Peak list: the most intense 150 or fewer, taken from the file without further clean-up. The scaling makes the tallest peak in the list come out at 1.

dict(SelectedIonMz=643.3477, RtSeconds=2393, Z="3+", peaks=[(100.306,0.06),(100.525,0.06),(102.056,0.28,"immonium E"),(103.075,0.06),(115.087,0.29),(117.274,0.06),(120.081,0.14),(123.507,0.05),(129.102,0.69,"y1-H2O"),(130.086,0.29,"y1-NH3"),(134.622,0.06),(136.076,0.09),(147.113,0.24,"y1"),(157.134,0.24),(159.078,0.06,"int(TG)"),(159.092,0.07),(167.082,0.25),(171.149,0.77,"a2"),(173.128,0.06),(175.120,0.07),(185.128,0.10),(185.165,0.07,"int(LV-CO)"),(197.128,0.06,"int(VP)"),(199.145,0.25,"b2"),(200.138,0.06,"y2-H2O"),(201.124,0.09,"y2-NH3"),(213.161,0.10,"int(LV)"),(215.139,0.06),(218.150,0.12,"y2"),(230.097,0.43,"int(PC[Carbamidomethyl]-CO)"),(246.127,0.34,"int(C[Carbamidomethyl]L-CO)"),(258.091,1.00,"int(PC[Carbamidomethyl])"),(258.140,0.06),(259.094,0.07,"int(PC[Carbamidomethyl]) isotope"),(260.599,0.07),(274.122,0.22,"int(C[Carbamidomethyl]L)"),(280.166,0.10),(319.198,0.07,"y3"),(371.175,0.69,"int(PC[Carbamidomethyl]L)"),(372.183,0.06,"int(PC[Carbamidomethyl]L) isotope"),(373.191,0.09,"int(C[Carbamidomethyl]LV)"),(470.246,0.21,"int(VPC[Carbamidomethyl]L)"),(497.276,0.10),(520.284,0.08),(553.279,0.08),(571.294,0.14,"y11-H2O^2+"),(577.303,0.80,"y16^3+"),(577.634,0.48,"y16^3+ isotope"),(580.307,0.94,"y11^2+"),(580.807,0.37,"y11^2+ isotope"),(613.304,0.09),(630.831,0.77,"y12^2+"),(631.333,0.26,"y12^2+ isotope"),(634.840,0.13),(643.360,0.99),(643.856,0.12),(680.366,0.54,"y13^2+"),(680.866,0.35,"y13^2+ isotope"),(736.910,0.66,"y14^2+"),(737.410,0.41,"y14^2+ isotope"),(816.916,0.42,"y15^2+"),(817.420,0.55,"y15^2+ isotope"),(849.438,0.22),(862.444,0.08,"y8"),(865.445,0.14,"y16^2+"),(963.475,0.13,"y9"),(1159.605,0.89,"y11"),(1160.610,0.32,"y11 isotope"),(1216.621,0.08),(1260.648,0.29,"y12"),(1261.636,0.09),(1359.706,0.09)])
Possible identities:
1. VVPC[Carbamidomethyl]LVTPVTGRENSTAK - 0.99
Chemical formula: C82H142N24O27S; Precursor mass error: +0.8 ppm; Matched intensity: 79%; Bond coverage: 11 of 17; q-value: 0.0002; Organism: Homo sapiens; Order not fixed by the main ion series: P8-V9, G11-S15

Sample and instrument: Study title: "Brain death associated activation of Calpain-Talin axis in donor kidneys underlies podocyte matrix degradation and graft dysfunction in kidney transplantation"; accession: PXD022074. Sample: Homo sapiens. Sample conditions: run type: fraction series; material: kidney cortex biopsy, pooled; fraction: gel slice 04. Peptides were generated by digestion with trypsin. Instrument of acquisition: Q Exactive HF.